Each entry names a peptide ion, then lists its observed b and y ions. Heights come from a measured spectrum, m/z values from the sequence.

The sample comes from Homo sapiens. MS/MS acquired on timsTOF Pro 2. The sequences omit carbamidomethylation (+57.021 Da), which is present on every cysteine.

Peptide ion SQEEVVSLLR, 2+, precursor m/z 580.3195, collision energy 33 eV
• 216.098[33] <b2>
• 345.140[47] <b3>
• 401.287[32] <y3>
• 474.183[26] <b4>
• 488.319[43] <y4>
• 573.251[26] <b5>
• 587.388[100] <y5>
• 686.456[58] <y6>
• 759.352[24] <b7>
• 815.499[40] <y7>
• 944.541[69] <y8>
• 985.520[29] <b9>
• 1072.600[20] <y9>

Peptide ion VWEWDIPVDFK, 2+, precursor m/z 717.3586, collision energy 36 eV
• 409.208[100] <y3>
• 605.329[91] <y5>
• 718.413[71] <y6>
• 833.440[66] <y7>
• 1148.562[41] <y9>

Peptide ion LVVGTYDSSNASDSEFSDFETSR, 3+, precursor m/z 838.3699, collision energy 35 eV
• 363.199[74] <y3>
• 492.241[69] <y4>
• 639.310[39] <y5>
• 754.337[64] <y6>
• 841.369[100] <y7>
• 922.452[14] <b9>
• 988.437[60] <y8>
• 1107.532[65] <b11>
• 1117.480[37] <y9>
• 1200.509[37] <y22++>
• 1204.512[16] <y10>
• 1309.591[24] <b13>
• 1319.539[64] <y11>
• 1406.571[33] <y12>

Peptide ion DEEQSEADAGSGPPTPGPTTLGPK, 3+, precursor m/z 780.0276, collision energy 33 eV
• 374.119[58] <b3>
• 434.250[75] <y9++>
• 502.178[56] <b4>
• 515.319[34] <y5>
• 581.827[76] <y12++>
• 589.210[54] <b5>
• 610.338[82] <y13++>
• 653.854[73] <y14++>
• 682.364[76] <y15++>
• 717.883[100] <y16++>
• 718.253[72] <b6>
• 770.441[56] <y8>
• 775.396[45] <y17++>
• 789.290[64] <b7>
• 867.493[79] <y9>
• 875.436[38] <y19++>
• 904.317[34] <b8>
• 1032.375[45] <b10>
• 1065.594[56] <y11>
• 1176.429[57] <b12>
• 1219.668[45] <y13>

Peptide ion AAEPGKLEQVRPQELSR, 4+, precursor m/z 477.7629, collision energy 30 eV
• 375.235[41] <y3>
• 492.783[29] <y8++>
• 504.278[19] <y4>
• 556.812[49] <y9++>
• 621.333[37] <y10++>
• 632.336[25] <y5>
• 667.377[17] <b7>
• 677.875[53] <y11++>
• 729.389[25] <y6>
• 741.923[15] <y12++>
• 770.434[100] <y13++>
• 796.420[29] <b8>
• 818.960[25] <y14++>

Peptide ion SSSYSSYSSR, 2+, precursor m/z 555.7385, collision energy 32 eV
• 349.183[31] <y3>
• 425.167[32] <b4>
• 512.199[36] <b5>
• 512.246[43] <y4>
• 599.278[39] <y5>
• 686.310[100] <y6>
• 849.374[35] <y7>
• 936.406[27] <y8>
• 1023.438[30] <y9>

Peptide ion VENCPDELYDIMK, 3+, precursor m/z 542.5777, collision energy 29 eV
• 506.264[77] <y4>
• 600.245[100] <b5>
• 669.328[85] <y5>
• 715.272[89] <b6>
• 782.412[87] <y6>

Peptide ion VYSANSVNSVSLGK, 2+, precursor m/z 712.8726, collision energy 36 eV
• 263.139[100] <b2>
• 350.171[96] <b3>
• 404.250[71] <y4>
• 535.251[54] <b5>
• 590.351[36] <y6>
• 622.283[83] <b6>
• 704.394[88] <y7>
• 803.462[20] <y8>
• 890.494[44] <y9>
• 1004.537[54] <y10>
• 1075.574[17] <y11>
• 1162.606[49] <y12>

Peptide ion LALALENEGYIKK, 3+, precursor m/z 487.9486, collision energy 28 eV
• 275.208[47] <y2>
• 298.213[46] <b3>
• 369.250[51] <b4>
• 388.292[26] <y3>
• 482.334[41] <b5>
• 490.756[31] <y8++>
• 547.298[20] <y9++>
• 551.355[39] <y4>
• 582.817[40] <y10++>
• 608.377[33] <y5>
• 611.376[26] <b6>
• 639.359[100] <y11++>
• 674.877[47] <y12++>
• 737.419[29] <y6>
• 851.462[23] <y7>
• 854.462[23] <b8>
• 980.505[40] <y8>
• 1074.547[26] <b10>
• 1093.589[4] <y9>
• 1164.626[39] <y10>

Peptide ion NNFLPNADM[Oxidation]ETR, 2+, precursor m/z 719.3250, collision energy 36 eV
• 229.093[52] <b2>
• 376.162[100] <b3>
• 489.246[34] <b4>
• 667.272[21] <y5>
• 852.352[10] <y7>
• 949.404[46] <y8>
• 1062.488[21] <y9>

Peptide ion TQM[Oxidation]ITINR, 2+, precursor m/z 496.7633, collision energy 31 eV
• 230.114[41] <b2>
• 377.149[34] <b3>
• 402.246[35] <y3>
• 490.233[28] <b4>
• 503.294[73] <y4>
• 616.378[100] <y5>
• 763.413[33] <y6>
• 818.408[34] <b7>
• 891.472[20] <y7>

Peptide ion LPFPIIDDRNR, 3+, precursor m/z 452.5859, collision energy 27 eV
• 280.649[5] <y4++>
• 394.704[75] <y6++>
• 445.263[53] <y3>
• 455.265[35] <b4>
• 499.773[78] <y8++>
• 568.349[73] <b5>
• 573.307[100] <y9++>
• 621.833[76] <y10++>
• 675.317[46] <y5>

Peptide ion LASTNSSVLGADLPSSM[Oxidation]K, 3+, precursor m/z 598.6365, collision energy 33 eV
• 272.160[22] <b3>
• 283.136[29] <y5++>
• 294.148[29] <y2>
• 381.180[34] <y3>
• 432.710[40] <y8++>
• 468.212[8] <y4>
• 487.251[10] <b5>
• 565.265[100] <y5>
• 574.283[22] <b6>
• 654.329[27] <y13++>
• 661.315[22] <b7>
• 678.349[27] <y6>
• 760.384[19] <b8>
• 793.376[18] <y7>
• 864.413[22] <y8>
• 873.468[7] <b9>
• 921.435[43] <y9>
• 930.489[18] <b10>
• 1034.519[16] <y10>
• 1116.553[14] <b12>
• 1220.619[8] <y12>

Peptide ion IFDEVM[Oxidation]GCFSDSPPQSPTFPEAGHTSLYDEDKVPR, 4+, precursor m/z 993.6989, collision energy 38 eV
• 272.172[59] <y2>
• 376.187[49] <b3>
• 499.335[92] <y4>
• 505.229[52] <b4>
• 604.298[55] <b5>
• 614.362[57] <y5>
• 743.405[94] <y6>
• 751.333[58] <b6>
• 758.873[87] <y13++>
• 858.432[6] <y7>
• 907.439[69] <y16++>
• 968.385[34] <b8>
• 1031.497[82] <y18++>
• 1080.024[100] <y19++>
• 1115.454[40] <b9>
• 1123.540[73] <y20++>
• 1187.569[36] <y21++>
• 1236.095[80] <y22++>
• 1284.622[67] <y23++>
• 1317.513[26] <b11>
• 1404.545[49] <b12>
• 1429.167[57] <y26++>